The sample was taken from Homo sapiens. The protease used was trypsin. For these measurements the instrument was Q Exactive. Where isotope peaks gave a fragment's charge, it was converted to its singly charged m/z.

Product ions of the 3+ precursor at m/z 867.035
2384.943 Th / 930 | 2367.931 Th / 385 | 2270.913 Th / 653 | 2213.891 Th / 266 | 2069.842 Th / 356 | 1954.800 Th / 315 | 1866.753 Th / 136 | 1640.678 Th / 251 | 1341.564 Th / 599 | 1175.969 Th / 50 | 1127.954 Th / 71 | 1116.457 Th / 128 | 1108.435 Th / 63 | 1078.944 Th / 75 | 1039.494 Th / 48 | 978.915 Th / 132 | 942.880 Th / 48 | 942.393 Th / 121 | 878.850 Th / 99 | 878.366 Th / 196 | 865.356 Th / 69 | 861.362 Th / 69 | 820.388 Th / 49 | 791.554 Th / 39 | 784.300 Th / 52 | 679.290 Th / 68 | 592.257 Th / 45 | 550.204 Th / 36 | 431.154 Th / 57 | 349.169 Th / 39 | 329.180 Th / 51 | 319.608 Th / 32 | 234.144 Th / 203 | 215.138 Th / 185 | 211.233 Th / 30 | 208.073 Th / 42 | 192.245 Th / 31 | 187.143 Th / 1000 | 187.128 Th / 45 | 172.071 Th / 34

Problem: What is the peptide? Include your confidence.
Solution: TLNGGSDAQDGNQPQHNGESNEDSK
Confidence: confident
Could also be: none close

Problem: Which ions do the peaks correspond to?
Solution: int NG (172.07) | a2 (187.14) | b2 (215.14) | y2 (234.14) | b3 (329.18) | y3 (349.17) | y5 (592.26) | y6 (679.29) | parent-NH3^3 (861.36) | y8 (865.36) | y16^2 (878.37) | y17^2 (942.39) | y20^2 (1078.94) | y10 (1116.46) | y12 (1341.56) | y15 (1640.68) | y17-NH3 (1866.75) | y18 (1954.80) | y19 (2069.84) | y21 (2213.89) | y22 (2270.91) | y23-NH3 (2367.93) | y23 (2384.94)

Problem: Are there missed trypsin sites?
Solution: No.

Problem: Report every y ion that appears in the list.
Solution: y2, y3, y5, y6, y8, y10, y12, y15, y16, y17, y18, y19, y20, y21, y22 and y23.

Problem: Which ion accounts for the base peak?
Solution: m/z: 187.143 | Ion: a2 | Description: the first 2 residues (TL), charge 1+, minus CO

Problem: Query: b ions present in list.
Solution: b2 and b3.